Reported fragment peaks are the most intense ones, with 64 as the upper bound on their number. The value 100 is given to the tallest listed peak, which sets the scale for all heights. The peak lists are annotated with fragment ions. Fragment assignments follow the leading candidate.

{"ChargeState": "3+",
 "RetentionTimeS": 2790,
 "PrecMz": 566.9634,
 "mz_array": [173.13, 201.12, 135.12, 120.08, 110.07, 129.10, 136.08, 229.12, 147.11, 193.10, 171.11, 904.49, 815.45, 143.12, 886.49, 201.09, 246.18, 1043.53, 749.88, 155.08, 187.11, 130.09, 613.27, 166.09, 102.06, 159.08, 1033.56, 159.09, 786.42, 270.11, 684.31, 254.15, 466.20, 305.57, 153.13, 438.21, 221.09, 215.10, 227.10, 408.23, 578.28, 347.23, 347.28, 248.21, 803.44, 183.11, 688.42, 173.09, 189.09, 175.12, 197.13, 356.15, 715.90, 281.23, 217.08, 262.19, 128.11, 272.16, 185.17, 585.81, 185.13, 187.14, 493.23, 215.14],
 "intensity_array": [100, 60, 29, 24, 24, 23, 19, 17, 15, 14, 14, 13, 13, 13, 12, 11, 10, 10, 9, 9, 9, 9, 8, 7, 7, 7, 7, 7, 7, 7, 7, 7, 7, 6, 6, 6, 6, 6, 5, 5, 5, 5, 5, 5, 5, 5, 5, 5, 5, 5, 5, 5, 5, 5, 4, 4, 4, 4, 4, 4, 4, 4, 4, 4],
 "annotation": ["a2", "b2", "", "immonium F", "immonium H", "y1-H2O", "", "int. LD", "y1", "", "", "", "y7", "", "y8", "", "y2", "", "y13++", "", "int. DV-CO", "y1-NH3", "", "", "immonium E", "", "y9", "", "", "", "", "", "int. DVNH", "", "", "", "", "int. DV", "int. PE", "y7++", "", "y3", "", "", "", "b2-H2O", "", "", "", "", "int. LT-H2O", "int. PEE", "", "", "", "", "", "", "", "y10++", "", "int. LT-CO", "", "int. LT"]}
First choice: SLDVNHFAPEELTVK 99%
PTMs: none; Monoisotopic mass: 1697.8625 Da; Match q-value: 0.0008; Protein: Heat shock protein beta-1 (Hspb1, P14602); Precursor neutral mass: 1697.868 Da

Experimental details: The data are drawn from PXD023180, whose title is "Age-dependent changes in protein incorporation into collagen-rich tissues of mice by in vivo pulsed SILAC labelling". Species of origin: Mus musculus. Sample conditions: treatment: pulsed SILAC heavy lysine diet. The proteins had been digested by trypsin. Fragmentation = HCD.